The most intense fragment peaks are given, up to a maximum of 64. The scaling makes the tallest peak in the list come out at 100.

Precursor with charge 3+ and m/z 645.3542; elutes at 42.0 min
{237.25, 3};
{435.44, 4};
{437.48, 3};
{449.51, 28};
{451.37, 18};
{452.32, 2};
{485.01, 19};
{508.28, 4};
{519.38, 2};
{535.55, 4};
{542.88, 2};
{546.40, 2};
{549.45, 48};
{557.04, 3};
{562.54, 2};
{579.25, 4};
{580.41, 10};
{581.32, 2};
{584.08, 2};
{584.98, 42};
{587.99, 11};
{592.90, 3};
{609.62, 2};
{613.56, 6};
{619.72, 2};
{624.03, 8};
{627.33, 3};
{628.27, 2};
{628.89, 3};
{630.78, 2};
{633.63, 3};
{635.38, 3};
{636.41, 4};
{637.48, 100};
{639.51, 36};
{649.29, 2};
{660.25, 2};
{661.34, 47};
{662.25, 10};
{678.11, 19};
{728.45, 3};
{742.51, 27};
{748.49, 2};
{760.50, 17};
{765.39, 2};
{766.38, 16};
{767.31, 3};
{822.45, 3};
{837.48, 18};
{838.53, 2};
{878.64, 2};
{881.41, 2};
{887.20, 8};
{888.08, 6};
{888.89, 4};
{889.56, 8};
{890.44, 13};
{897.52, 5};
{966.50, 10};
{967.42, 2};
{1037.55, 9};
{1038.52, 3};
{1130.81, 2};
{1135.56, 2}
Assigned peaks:
b5^2: 449.51
y1: 451.37
y1 isotope: 452.32
b6^2: 485.01
y7^2: 519.38
b2: 546.40
b7^2: 549.45
y2: 580.41
y2 isotope: 581.32
b8^2: 584.98
y8^2: 587.99
y3 or y9^2: 637.48
parent-H2O^3: 639.51
b3: 661.34
b3 isotope: 662.25
b10^2: 678.11
b11^2 or b4-H2O: 742.51
b4: 760.50
y4: 766.38
y4 isotope: 767.31
y5: 837.48
y5 isotope: 838.53
b5: 897.52
y6: 966.50
y6 isotope: 967.42
y7: 1037.55
y7 isotope: 1038.52
Suggested sequence: (tmtpro)-LQDVHAEAEGEK(tmtpro) (prob. 99%)
Elemental formula: C71[13C]14H138N18[15N]4O28
Monoisotopic mass: 1933.0402 Da
Error: +0.3 ppm
Matched intensity: 80%
Bonds covered: 9 of 11
From protein: Interferon-induced protein with tetratricopeptide repeats 5 (IFIT5, Q13325)
Residues: 225-236
Protein's organism: Homo sapiens
Neutral mass: 1933.041 Da

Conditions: Sample origin: Homo sapiens. Sample conditions: material: cultured cells; health: pancreatic ductal adenocarcinoma (KRAS mutant); extract: total peptides (global proteome); multiplexed conditions: SCH772984 1 uM vs vehicle (DMSO), 1 h and 24 h; fraction: 8. Proteolysis: trypsin. Fragmentation: CID; instrument: Orbitrap Fusion Lumos. MS2 resolution: low (0.5 m/z tolerance).